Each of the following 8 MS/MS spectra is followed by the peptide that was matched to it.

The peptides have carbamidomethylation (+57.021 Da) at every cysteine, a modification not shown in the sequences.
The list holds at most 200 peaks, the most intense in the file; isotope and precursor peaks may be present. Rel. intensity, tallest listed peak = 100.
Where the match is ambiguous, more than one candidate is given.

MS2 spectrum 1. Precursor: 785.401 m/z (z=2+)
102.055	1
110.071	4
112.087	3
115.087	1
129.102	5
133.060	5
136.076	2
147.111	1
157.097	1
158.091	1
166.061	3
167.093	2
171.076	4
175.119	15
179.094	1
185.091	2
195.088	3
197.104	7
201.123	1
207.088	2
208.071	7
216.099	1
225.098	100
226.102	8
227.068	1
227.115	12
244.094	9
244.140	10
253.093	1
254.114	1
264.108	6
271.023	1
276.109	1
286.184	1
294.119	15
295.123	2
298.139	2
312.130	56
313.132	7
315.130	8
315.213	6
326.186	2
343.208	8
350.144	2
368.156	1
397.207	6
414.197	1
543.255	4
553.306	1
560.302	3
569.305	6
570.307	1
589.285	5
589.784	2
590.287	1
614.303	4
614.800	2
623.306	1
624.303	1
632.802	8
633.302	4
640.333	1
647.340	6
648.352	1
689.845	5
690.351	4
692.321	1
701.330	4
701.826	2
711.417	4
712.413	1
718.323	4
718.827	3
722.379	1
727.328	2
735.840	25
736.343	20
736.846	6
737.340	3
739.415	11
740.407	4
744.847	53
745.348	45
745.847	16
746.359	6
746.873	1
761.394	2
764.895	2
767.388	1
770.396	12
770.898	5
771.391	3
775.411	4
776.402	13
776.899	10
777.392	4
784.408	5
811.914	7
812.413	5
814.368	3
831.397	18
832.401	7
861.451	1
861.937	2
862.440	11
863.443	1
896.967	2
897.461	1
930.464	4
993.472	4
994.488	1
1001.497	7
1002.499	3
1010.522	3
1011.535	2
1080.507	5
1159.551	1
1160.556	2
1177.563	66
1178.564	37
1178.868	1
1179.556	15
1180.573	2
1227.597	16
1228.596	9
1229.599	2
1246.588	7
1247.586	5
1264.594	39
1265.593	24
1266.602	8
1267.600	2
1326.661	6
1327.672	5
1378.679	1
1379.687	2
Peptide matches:
  SRVPEAVPSSPGSGSR [good]
Matched peaks: 102.055 Imm-E, 112.087 Imm-R-NH3, 158.091 y1-NH3, 175.119 y1, 227.115 b2-NH3, 244.140 b2, 298.139 internal PEA, 315.213 a3, 326.186 b3-NH3, 343.208 b3, 397.207 internal VPEA, 543.255 y6-NH3, 569.305 b5, 570.307 b5 isotope, 614.303 y13(2+), 614.800 y13(2+) isotope, 623.306 b6-NH3, 640.333 b6, 711.417 a7, 722.379 b7-NH3, 739.415 b7, 776.402 precursor-H2O(2+), 776.899 precursor-H2O(2+) isotope, 814.368 y9-NH3, 831.397 y9, 832.401 y9 isotope, 930.464 y10, 1001.497 y11, 1002.499 y11 isotope, 1010.522 b10, 1011.535 b10 isotope, 1227.597 y13, 1228.596 y13 isotope, 1229.599 y13 2nd isotope, 1326.661 y14, 1327.672 y14 isotope

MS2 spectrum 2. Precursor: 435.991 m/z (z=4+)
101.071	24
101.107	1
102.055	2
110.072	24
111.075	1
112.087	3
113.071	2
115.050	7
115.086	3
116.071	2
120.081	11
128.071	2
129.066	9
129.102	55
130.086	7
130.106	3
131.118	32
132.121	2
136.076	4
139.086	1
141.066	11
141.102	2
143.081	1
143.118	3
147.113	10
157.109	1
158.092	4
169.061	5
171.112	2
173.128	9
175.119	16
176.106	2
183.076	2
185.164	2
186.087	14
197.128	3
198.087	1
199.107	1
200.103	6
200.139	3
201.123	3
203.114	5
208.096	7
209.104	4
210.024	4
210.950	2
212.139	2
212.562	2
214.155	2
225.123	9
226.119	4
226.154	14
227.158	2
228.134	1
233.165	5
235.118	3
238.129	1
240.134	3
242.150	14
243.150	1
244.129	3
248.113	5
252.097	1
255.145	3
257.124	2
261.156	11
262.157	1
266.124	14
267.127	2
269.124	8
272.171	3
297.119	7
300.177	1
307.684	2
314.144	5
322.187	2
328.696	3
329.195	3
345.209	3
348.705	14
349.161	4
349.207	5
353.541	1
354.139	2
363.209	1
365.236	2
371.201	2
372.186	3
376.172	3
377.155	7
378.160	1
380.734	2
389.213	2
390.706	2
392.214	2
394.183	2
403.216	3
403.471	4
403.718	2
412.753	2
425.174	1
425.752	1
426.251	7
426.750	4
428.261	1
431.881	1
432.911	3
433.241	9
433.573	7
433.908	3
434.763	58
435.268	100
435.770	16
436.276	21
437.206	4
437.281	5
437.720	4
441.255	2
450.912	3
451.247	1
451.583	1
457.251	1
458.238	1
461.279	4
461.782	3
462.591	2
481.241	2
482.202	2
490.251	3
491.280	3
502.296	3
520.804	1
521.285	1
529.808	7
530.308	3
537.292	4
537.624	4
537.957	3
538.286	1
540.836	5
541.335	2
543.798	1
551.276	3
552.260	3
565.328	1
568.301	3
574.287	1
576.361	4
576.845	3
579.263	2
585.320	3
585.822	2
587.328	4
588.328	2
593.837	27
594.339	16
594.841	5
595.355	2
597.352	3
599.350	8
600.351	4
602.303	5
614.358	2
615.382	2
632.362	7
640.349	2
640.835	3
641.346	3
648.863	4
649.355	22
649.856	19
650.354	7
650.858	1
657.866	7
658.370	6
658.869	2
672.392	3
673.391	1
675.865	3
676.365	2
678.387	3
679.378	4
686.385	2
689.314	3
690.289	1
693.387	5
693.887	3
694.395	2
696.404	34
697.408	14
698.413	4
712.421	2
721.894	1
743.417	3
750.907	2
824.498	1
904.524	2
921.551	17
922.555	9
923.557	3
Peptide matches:
  LQGGAQGAHPKPPLQNK [firm]
Matched peaks: 101.071 Imm-Q, 101.107 Imm-K, 110.072 Imm-H, 111.075 Imm-H isotope, 129.102 y1-H2O, 130.086 y1-NH3, 130.106 y1-H2O isotope, 147.113 y1, 186.087 internal GGA, 214.155 a2, 225.123 b2-NH3, 242.150 b2, 244.129 y2-NH3, 257.124 internal GAQ, 261.156 y2, 262.157 y2 isotope, 266.124 internal GAH, 267.127 internal GAH isotope, 300.177 y5(2+), 314.144 internal QGGA, 348.705 y6(2+), 349.207 y6(2+) isotope, 353.541 y9(3+), 371.201 y3-H2O, 372.186 y3-NH3, 389.213 y3, 394.183 internal QGAH, 412.753 y7(2+), 461.279 y8(2+), 461.782 y8(2+) isotope, 462.591 y13(3+), 502.296 y4, 529.808 y9(2+), 530.308 y9(2+) isotope, 565.328 y10(2+), 585.320 y11-NH3(2+), 585.822 y11-NH3(2+) isotope, 593.837 y11(2+), 594.339 y11(2+) isotope, 594.841 y11(2+) 2nd isotope, 599.350 y5, 600.351 y5 isotope, 649.355 y12-NH3(2+), 649.856 y12-NH3(2+) isotope, 650.354 y12-NH3(2+) 2nd isotope, 650.858 y12-NH3(2+) 3rd isotope, 657.866 y12(2+), 658.370 y12(2+) isotope, 658.869 y12(2+) 2nd isotope, 679.378 y6-NH3, 693.387 y13(2+), 693.887 y13(2+) isotope, 694.395 y13(2+) 2nd isotope, 696.404 y6, 697.408 y6 isotope, 698.413 y6 2nd isotope, 721.894 y14(2+), 824.498 y7, 904.524 y8-NH3, 921.551 y8, 922.555 y8 isotope, 923.557 y8 2nd isotope

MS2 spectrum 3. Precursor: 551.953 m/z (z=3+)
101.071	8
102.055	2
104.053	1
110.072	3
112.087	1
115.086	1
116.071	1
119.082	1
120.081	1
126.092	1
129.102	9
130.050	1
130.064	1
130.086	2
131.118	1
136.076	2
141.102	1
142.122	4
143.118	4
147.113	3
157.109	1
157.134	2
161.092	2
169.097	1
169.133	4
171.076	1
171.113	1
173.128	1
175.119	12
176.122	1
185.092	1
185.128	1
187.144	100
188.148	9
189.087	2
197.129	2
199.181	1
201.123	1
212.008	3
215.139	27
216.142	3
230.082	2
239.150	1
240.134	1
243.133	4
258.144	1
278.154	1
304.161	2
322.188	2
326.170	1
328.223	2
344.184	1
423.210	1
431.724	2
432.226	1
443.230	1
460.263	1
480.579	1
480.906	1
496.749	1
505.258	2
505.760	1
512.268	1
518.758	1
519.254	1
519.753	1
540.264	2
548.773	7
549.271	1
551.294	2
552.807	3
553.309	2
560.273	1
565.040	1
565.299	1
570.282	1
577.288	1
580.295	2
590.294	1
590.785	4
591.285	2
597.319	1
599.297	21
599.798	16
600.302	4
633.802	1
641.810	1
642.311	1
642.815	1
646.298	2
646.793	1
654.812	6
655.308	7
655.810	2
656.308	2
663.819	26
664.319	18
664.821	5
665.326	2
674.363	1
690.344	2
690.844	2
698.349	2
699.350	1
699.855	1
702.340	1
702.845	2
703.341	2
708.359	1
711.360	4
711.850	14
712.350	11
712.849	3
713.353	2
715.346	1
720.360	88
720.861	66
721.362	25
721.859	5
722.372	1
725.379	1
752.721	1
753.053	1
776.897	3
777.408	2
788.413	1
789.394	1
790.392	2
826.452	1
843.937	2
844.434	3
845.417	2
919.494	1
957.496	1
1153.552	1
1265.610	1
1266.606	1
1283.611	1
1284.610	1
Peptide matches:
  TILETSFHQHRER [firm]
Matched peaks: 101.071 Imm-Q, 102.055 Imm-E, 110.072 Imm-H, 112.087 Imm-R-NH3, 120.081 Imm-F, 157.109 y1-H2O, 161.092 internal TS-CO, 171.076 internal TS-H2O, 175.119 y1, 176.122 y1 isotope, 187.144 a2, 188.148 a2 isotope, 189.087 internal TS, 197.129 b2-H2O, 215.139 b2, 216.142 b2 isotope, 243.133 internal LE, 304.161 y2, 326.170 internal LET-H2O, 328.223 b3, 344.184 internal LET, 423.210 y6-NH3(2+), 431.724 y6(2+), 432.226 y6(2+) isotope, 460.263 y3, 480.579 y11(3+), 496.749 y7-NH3(2+), 505.258 y7(2+), 505.760 y7(2+) isotope, 540.264 y8-NH3(2+), 548.773 y8(2+), 549.271 y8(2+) isotope, 580.295 y4-NH3, 590.294 y9-H2O(2+), 590.785 y9-NH3(2+), 591.285 y9-NH3(2+) isotope, 597.319 y4, 599.297 y9(2+), 599.798 y9(2+) isotope, 600.302 y9(2+) 2nd isotope, 654.812 y10-H2O(2+), 655.308 y10-NH3(2+), 655.810 y10-NH3(2+) isotope, 656.308 y10-NH3(2+) 2nd isotope, 663.819 y10(2+), 664.319 y10(2+) isotope, 664.821 y10(2+) 2nd isotope, 665.326 y10(2+) 3rd isotope, 708.359 y5-NH3, 711.360 y11-H2O(2+), 711.850 y11-NH3(2+), 712.350 y11-NH3(2+) isotope, 712.849 y11-NH3(2+) 2nd isotope, 713.353 y11-NH3(2+) 3rd isotope, 720.360 y11(2+), 720.861 y11(2+) isotope, 721.362 y11(2+) 2nd isotope, 721.859 y11(2+) 3rd isotope, 725.379 y5, 776.897 y12(2+), 844.434 y6-H2O, 845.417 y6-NH3

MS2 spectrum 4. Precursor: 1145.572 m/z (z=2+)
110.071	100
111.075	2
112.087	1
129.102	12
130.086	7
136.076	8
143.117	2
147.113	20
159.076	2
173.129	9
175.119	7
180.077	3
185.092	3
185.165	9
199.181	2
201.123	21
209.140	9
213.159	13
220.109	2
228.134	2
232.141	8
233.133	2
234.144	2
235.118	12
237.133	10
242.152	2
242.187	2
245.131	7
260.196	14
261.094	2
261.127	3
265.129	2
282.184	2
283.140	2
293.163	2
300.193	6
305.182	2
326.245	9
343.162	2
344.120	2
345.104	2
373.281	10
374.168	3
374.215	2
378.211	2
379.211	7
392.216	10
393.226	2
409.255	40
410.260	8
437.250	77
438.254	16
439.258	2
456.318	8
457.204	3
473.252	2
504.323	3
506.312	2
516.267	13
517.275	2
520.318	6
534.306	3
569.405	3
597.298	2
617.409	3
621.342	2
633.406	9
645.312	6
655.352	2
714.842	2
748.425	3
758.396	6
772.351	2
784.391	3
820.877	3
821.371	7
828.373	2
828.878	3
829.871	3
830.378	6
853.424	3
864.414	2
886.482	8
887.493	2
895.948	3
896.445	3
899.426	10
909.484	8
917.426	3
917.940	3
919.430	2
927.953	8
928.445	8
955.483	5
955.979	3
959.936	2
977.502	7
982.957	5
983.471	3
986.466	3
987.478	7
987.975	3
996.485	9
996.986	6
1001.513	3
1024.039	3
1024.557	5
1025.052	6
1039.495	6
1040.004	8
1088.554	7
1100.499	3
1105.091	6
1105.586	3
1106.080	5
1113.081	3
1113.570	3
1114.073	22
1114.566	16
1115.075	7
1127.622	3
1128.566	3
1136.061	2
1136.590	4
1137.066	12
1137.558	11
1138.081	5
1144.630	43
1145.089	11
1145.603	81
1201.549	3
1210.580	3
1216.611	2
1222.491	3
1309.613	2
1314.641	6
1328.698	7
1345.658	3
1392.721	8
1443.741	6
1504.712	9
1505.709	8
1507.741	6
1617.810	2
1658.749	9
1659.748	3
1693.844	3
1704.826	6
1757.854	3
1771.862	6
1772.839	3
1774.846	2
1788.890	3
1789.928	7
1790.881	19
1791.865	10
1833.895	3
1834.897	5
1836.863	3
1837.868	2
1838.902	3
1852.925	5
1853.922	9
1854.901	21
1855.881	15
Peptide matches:
  VILMESLCQQSDKLEHFGR [firm]
Matched peaks: 110.071 Imm-H, 111.075 Imm-H isotope, 112.087 Imm-R-NH3, 175.119 y1, 185.165 a2, 213.159 b2, 232.141 y2, 326.245 b3, 379.211 y3, 516.267 y4, 517.275 y4 isotope, 645.312 y5, 655.352 b6-H2O, 758.396 y6, 886.482 y7, 887.493 y7 isotope, 917.426 y15(2+), 982.957 y16(2+), 1001.513 y8, 1039.495 y17(2+), 1040.004 y17(2+) isotope, 1088.554 y9, 1137.066 precursor-NH3(2+), 1137.558 precursor-NH3(2+) isotope, 1216.611 y10, 1504.712 y12, 1505.709 y12 isotope, 1617.810 y13, 1704.826 y14, 1757.854 b15-NH3, 1774.846 b15

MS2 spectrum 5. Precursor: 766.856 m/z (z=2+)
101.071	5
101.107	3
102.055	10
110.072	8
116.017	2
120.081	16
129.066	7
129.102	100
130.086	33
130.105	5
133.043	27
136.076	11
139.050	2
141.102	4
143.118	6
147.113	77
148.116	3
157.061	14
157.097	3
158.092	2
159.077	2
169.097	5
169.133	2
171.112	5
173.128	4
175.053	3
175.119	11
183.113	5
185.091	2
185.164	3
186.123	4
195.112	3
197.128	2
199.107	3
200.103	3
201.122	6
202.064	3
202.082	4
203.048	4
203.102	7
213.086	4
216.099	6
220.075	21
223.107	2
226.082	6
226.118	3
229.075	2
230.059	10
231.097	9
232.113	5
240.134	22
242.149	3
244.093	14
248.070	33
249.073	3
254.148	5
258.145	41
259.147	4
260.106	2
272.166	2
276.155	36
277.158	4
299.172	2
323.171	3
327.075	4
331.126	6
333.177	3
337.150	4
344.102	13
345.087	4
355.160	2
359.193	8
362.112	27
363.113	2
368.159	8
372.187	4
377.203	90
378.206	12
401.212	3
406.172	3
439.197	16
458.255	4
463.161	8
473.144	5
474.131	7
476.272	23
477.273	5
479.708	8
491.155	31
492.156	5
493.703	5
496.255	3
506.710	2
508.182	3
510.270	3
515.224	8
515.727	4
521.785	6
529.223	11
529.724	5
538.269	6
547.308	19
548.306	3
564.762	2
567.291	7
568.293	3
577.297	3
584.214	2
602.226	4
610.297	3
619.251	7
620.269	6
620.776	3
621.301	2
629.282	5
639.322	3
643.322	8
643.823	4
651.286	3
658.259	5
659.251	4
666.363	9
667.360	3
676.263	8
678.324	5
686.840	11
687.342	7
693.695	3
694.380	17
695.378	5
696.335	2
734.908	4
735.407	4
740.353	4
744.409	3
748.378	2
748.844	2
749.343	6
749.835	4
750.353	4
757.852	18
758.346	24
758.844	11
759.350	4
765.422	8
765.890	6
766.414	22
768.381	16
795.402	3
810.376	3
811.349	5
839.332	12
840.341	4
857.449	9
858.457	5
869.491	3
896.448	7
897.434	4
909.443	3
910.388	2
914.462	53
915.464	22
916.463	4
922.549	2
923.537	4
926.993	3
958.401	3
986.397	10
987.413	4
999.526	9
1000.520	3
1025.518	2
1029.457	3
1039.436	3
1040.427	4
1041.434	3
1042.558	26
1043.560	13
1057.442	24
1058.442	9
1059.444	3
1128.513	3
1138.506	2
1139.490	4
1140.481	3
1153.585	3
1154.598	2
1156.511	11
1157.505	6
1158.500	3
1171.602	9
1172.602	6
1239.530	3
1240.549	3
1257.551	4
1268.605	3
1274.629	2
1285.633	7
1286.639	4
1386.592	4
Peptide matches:
  CSNEKGYFAVTEK [firm]
Matched peaks: 101.107 Imm-K, 102.055 Imm-E, 120.081 Imm-F, 129.102 y1-H2O, 130.086 y1-NH3, 130.105 y1-H2O isotope, 133.043 a1, 136.076 Imm-Y, 143.118 internal AV-CO, 147.113 y1, 148.116 y1 isotope, 171.112 internal AV, 173.128 internal VT-CO, 183.113 internal VT-H2O, 186.123 internal KG, 201.122 internal VT, 202.082 internal SN, 203.102 internal TE-CO, 213.086 internal TE-H2O, 216.099 internal NE-CO, 220.075 a2, 226.082 internal NE-H2O, 230.059 b2-H2O, 231.097 internal TE, 244.093 internal NE, 248.070 b2, 249.073 b2 isotope, 258.145 y2-H2O, 259.147 y2-H2O isotope, 276.155 y2, 277.158 y2 isotope, 331.126 internal SNE, 344.102 b3-H2O, 345.087 b3-NH3, 359.193 y3-H2O, 362.112 b3, 363.113 b3 isotope, 368.159 internal GYF, 372.187 internal NEK, 377.203 y3, 378.206 y3 isotope, 439.197 internal GYFA, 458.255 y4-H2O, 463.161 a4, 473.144 b4-H2O, 474.131 b4-NH3, 476.272 y4, 477.273 y4 isotope, 491.155 b4, 492.156 b4 isotope, 493.703 b8(2+), 496.255 internal KGYF, 521.785 y9(2+), 529.223 b9(2+), 529.724 b9(2+) isotope, 547.308 y5, 577.297 y10-H2O(2+), 602.226 b5-NH3, 619.251 b5, 620.269 b11-H2O(2+), 620.776 b11-H2O(2+) isotope, 629.282 b11(2+), 643.322 y11(2+), 643.823 y11(2+) isotope, 658.259 b6-H2O, 659.251 b6-NH3, 676.263 b6, 678.324 y12-NH3(2+), 686.840 y12(2+), 687.342 y12(2+) isotope, 694.380 y6, 695.378 y6 isotope, 757.852 precursor-H2O(2+), 758.346 precursor-NH3(2+), 758.844 precursor-NH3(2+) isotope, 759.350 precursor-NH3(2+) 2nd isotope, 839.332 b7, 840.341 b7 isotope, 857.449 y7, 858.457 y7 isotope, 896.448 y8-H2O, 897.434 y8-NH3, 914.462 y8, 915.464 y8 isotope, 916.463 y8 2nd isotope, 986.397 b8, 1025.518 y9-NH3, 1039.436 b9-H2O, 1040.427 b9-NH3, 1041.434 b9-NH3 isotope, 1042.558 y9, 1043.560 y9 isotope, 1057.442 b9, 1058.442 b9 isotope, 1059.444 b9 2nd isotope, 1128.513 a10, 1138.506 b10-H2O, 1139.490 b10-NH3, 1153.585 y10-H2O, 1154.598 y10-H2O isotope, 1156.511 b10, 1157.505 b10 isotope, 1158.500 b10 2nd isotope, 1171.602 y10, 1172.602 y10 isotope, 1239.530 b11-H2O, 1257.551 b11, 1268.605 y11-NH3, 1285.633 y11, 1286.639 y11 isotope, 1386.592 b12

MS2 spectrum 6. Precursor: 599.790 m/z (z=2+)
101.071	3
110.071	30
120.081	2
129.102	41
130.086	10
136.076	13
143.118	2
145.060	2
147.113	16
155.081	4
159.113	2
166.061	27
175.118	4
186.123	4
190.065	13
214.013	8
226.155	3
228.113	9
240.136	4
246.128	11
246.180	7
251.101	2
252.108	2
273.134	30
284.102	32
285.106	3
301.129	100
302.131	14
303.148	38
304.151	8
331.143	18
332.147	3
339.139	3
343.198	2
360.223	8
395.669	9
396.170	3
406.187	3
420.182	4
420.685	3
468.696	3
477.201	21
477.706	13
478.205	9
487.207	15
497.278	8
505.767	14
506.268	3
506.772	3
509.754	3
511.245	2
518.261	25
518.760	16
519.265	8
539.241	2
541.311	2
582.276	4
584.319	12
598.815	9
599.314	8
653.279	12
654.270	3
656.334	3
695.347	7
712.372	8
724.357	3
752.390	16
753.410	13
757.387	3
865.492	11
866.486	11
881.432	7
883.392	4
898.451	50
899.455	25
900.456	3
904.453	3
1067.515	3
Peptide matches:
  YHWQSHNVK [firm]
Matched peaks: 101.071 Imm-Q, 110.071 Imm-H, 129.102 y1-H2O, 130.086 y1-NH3, 136.076 Imm-Y, 147.113 y1, 246.180 y2, 252.108 internal HN, 273.134 a2, 301.129 b2, 302.131 b2 isotope, 339.139 internal SHN, 343.198 y3-NH3, 360.223 y3, 420.182 b6(2+), 420.685 b6(2+) isotope, 477.201 b7(2+), 477.706 b7(2+) isotope, 478.205 b7(2+) 2nd isotope, 487.207 b3, 497.278 y4, 518.261 y8(2+), 518.760 y8(2+) isotope, 519.265 y8(2+) 2nd isotope, 584.319 y5, 695.347 y6-NH3, 712.372 y6, 881.432 y7-NH3, 898.451 y7, 899.455 y7 isotope, 900.456 y7 2nd isotope

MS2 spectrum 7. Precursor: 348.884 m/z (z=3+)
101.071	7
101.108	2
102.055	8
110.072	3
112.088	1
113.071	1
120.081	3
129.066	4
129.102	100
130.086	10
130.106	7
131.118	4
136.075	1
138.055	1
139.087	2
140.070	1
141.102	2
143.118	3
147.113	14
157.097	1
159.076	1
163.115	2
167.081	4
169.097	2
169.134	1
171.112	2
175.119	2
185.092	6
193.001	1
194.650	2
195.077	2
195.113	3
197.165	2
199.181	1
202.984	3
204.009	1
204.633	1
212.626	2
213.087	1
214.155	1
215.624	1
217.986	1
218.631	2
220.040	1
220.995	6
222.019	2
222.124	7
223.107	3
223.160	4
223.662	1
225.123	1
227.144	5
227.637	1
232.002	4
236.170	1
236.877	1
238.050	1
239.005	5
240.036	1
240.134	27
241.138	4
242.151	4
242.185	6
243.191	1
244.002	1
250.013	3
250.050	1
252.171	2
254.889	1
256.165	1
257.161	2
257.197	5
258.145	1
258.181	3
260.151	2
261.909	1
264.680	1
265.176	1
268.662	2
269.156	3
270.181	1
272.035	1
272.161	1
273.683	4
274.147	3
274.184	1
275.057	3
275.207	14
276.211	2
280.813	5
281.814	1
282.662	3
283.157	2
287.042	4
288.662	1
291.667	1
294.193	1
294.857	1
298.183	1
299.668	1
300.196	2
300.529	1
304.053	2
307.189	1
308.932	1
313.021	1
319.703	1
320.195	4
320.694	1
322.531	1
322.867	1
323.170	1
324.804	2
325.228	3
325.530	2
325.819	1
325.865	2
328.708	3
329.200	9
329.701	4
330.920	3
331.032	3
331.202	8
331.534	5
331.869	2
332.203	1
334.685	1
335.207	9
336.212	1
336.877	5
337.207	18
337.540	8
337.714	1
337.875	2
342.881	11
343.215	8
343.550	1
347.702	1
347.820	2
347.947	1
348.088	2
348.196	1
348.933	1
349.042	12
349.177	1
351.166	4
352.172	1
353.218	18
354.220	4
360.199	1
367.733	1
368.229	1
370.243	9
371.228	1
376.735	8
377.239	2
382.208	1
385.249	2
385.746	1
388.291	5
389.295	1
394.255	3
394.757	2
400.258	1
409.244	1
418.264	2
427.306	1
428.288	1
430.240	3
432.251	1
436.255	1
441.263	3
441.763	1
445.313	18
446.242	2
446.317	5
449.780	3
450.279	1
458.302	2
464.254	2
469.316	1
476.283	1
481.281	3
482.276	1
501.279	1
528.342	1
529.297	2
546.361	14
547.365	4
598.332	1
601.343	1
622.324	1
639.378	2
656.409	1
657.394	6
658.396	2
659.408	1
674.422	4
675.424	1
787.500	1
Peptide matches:
  EKIQTGLKK [firm]
Matched peaks: 101.071 Imm-Q, 101.108 Imm-K, 102.055 a1, 129.102 y1-H2O, 130.086 y1-NH3, 130.106 y1-H2O isotope, 147.113 y1, 194.650 y3(2+), 223.160 y4(2+), 223.662 y4(2+) isotope, 240.134 b2-H2O, 241.138 b2-H2O isotope, 257.197 y2-H2O, 258.145 b2, 258.181 y2-NH3, 264.680 y5-H2O(2+), 272.161 internal TGL, 273.683 y5(2+), 274.184 y5(2+) isotope, 275.207 y2, 276.211 y2 isotope, 291.667 b5-H2O(2+), 328.708 y6-H2O(2+), 329.200 y6-NH3(2+), 329.701 y6-NH3(2+) isotope, 337.714 y6(2+), 342.881 precursor-H2O(3+), 343.215 precursor-H2O(3+) isotope, 343.550 precursor-H2O(3+) 2nd isotope, 353.218 b3-H2O, 354.220 b3-H2O isotope, 370.243 internal KIQ, 371.228 b3, 385.249 y7-H2O(2+), 388.291 y3, 389.295 y3 isotope, 394.255 y7(2+), 394.757 y7(2+) isotope, 400.258 internal TGLK, 427.306 y4-H2O, 428.288 y4-NH3, 445.313 y4, 446.317 y4 isotope, 458.302 y8(2+), 481.281 b4-H2O, 546.361 y5, 547.365 y5 isotope, 656.409 y6-H2O, 657.394 y6-NH3, 658.396 y6-NH3 isotope, 674.422 y6, 675.424 y6 isotope, 787.500 y7

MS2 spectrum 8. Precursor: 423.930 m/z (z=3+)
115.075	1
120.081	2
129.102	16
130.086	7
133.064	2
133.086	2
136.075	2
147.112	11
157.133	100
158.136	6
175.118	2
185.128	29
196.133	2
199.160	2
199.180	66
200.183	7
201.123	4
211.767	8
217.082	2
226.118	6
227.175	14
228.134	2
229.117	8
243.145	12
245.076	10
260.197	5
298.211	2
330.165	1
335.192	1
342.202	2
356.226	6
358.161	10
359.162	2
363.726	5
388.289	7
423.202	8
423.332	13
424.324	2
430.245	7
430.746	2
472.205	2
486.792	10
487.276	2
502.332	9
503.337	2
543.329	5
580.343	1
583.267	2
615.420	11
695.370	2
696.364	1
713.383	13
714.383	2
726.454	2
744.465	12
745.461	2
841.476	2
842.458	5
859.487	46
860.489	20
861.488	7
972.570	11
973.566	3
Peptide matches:
  ALLIDELNKLK [firm]
Matched peaks: 129.102 y1-H2O, 130.086 y1-NH3, 147.112 y1, 157.133 a2, 158.136 a2 isotope, 185.128 b2, 199.180 internal LL-CO, 200.183 internal LL-CO isotope, 201.123 internal ID-CO, 217.082 internal DE-CO, 227.175 internal LL, 228.134 internal LN, 229.117 internal ID, 243.145 internal NK, 245.076 internal DE, 260.197 y2, 298.211 b3, 342.202 internal LID, 356.226 internal LNK, 358.161 internal IDE, 359.162 internal IDE isotope, 363.726 y6-H2O(2+), 388.289 y3, 430.245 y7(2+), 430.746 y7(2+) isotope, 472.205 internal DELN, 486.792 y8(2+), 502.332 y4, 503.337 y4 isotope, 543.329 y9(2+), 615.420 y5, 726.454 y6-H2O, 744.465 y6, 745.461 y6 isotope, 841.476 y7-H2O, 842.458 y7-NH3, 859.487 y7, 860.489 y7 isotope, 861.488 y7 2nd isotope, 972.570 y8, 973.566 y8 isotope

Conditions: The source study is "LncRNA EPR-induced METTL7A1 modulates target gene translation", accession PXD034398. The sample is from Mus musculus. The peptides result from digestion with trypsin. What were the spectra measured on? Q Exactive.